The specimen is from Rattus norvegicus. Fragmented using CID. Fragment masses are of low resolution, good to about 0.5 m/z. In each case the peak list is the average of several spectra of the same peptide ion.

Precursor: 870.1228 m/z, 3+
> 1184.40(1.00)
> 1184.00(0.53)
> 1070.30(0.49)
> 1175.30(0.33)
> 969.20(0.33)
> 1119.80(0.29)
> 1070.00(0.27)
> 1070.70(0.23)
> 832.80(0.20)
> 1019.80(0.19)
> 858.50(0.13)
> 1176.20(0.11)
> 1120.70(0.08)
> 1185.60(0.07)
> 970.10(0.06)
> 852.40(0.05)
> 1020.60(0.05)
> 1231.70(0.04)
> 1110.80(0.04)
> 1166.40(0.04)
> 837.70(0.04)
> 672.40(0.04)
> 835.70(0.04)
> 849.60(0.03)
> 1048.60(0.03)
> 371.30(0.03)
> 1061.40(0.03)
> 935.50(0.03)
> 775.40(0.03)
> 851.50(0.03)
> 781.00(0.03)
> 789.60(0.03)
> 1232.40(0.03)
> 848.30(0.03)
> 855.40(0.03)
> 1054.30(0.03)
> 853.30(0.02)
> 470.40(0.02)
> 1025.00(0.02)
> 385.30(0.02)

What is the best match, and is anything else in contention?
1. IKEVTTPYVRDEELSC[Carbamidomethyl]SVLELK	0.99

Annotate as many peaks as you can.
1184.40 y(20)++; 1070.30 y(18)++; 1175.30 b(20)++; 969.20 y(16)++; 1119.80 y(19)++; 832.80 y(21)+++; 1019.80 y(17)++; 1231.70 b(21)++; 837.70 b(14)++; 672.40 b(6); 1048.60 y(9); 935.50 y(8); 789.60 y(13)++; 848.30 y(7); 1054.30 b(18)++; 470.40 b(4); 385.30 b(7)++

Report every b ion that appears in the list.
b4, b6, b7, b14, b18, b20 and b21.